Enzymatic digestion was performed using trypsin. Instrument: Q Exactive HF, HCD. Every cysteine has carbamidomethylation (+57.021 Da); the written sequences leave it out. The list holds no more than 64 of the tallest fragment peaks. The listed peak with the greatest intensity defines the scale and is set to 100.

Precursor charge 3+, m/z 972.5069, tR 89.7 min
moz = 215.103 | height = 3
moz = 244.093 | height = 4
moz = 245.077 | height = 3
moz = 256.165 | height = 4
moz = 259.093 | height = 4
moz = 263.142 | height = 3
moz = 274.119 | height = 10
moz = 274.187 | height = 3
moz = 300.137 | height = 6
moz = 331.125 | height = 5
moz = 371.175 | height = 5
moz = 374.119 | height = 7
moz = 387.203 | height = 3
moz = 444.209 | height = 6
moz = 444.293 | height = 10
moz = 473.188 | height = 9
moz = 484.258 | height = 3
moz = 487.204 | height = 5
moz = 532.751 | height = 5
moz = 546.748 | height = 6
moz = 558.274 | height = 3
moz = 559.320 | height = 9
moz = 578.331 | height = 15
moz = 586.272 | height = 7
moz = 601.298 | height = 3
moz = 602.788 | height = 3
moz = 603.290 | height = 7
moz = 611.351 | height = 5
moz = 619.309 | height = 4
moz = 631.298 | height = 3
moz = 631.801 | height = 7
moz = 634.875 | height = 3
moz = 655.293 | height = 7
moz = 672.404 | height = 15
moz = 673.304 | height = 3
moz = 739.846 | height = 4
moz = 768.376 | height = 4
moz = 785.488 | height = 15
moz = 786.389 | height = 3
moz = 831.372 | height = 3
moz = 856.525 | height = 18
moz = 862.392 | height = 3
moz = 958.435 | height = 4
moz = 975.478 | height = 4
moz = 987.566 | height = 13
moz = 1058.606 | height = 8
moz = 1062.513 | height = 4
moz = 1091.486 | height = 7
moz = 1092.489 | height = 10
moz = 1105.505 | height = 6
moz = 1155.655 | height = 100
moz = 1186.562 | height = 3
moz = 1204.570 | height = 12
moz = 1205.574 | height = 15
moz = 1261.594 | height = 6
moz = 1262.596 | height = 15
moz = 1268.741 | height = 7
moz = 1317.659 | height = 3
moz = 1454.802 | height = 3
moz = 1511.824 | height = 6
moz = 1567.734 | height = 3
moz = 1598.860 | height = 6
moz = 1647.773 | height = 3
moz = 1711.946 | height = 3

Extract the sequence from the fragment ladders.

The precursor, m/z 972.5069 with charge state 3+, has neutral mass 2914.499 Da.

y series, C-terminal end first, starting from the mass of water plus a proton (19.018):
y2 274.187: +255.169 = perhaps R + V (order unknown)
y4 444.293: +170.106 = perhaps A + V, or G + L/I (order unknown)
y5 559.320: +115.027 = D
y6 672.404: +113.084 = L/I
y7 785.488: +113.084 = L/I
y8 856.525: +71.037 = A
y9 987.566: +131.041 = M
y10 1058.606: +71.040 = A
y11 1155.655: +97.049 = P
y12 1268.741: +113.086 = L/I
y(n) 1454.802: +186.061 = perhaps W, or A + D, or E + G (order unknown)
y(n) 1511.824: +57.022 = G
y(n) 1598.860: +87.036 = S
y(n) 1711.946: +113.086 = L/I
Final y -> MH+: 1203.56 = an open gap

Reading the b ions from the N-terminus, with a proton (1.007) as the start:
b2 215.103: +214.096 = perhaps D + V (order unknown)
b4 473.188: +258.085 = a gap consistent with E + E
b5 586.272: +113.084 = L/I
b6 673.304: +87.032 = S
b7 786.389: +113.085 = L/I
b9 958.435: +172.046 = perhaps D + G (order unknown)
b10 1105.505: +147.070 = F
b11 1204.570: +99.065 = V
b12 1317.659: +113.089 = L/I
b(n) 1647.773: +330.114 = an open gap

Partial sequence: {214.096}{258.085}LSL{172.046}FVLSG{186.061}LPAMALLD{170.106}{255.169}. I and L are not distinguished.

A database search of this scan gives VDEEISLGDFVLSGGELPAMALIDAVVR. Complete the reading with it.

VD accounts for the 214.096 gap (calc. 214.095).
EE accounts for the 258.085 gap (calc. 258.085).
GD accounts for the 172.046 gap (calc. 172.048).
GE accounts for the 186.061 gap (calc. 186.064).
AV accounts for the 170.106 gap (calc. 170.106).
VR accounts for the 255.169 gap (calc. 255.170).
Peptide mass: 2914.500 Da (calculated).

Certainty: 0.99
Peak annotations:
274.187 y2
444.293 y4
559.320 y5
672.404 y6
785.488 y7
856.525 y8
987.566 y9
1058.606 y10
1155.655 y11
578.331 y11(2+)
1268.741 y12
634.875 y12(2+)
1454.802 y14
1511.824 y15
1598.860 y16
1711.946 y17
215.103 b2
473.188 b4
586.272 b5
673.304 b6
786.389 b7
958.435 b9
1105.505 b10
1204.570 b11
1317.659 b12
1647.773 b16
655.293 b6-H2O
768.376 b7-H2O
1186.562 b11-H2O
558.274 a5
244.093 internal GGE
245.077 internal DE
259.093 internal EE
300.137 internal PAM
331.125 internal SGGE
371.175 internal PAMA
374.119 internal DEE
387.203 internal AMAL
484.258 internal PAMAL
487.204 internal DEEI
1205.574 b11 13C